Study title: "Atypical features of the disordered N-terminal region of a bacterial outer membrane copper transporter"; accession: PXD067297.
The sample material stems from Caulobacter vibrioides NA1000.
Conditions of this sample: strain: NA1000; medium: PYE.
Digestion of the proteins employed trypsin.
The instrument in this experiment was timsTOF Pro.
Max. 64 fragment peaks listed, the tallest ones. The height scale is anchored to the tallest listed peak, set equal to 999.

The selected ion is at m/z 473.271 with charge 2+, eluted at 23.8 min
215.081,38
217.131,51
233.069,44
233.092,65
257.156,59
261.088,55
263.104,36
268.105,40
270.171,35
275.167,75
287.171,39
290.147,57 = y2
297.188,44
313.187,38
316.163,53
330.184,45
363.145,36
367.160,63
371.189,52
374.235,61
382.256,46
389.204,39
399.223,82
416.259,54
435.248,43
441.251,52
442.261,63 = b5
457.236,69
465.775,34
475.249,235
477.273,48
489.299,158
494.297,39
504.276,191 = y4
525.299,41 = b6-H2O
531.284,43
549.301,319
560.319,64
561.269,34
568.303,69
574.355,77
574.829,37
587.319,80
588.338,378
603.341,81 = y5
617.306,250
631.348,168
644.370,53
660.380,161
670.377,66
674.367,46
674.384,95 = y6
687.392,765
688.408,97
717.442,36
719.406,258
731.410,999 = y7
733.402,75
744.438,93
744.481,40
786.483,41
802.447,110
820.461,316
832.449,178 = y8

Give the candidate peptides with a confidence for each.
LTGAVTLDR
Estimated confidence: 99%

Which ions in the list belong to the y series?
y2, y4, y5, y6, y7 and y8.

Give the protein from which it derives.
Translocation and assembly module TamB C-terminal domain-containing protein (CCNA_01676, A0A0H3C8I6), residues 1095 to 1103.

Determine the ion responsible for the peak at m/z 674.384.
The peak at m/z 674.384 belongs to y6, i.e. the last 6 residues (AVTLDR), charge 1+.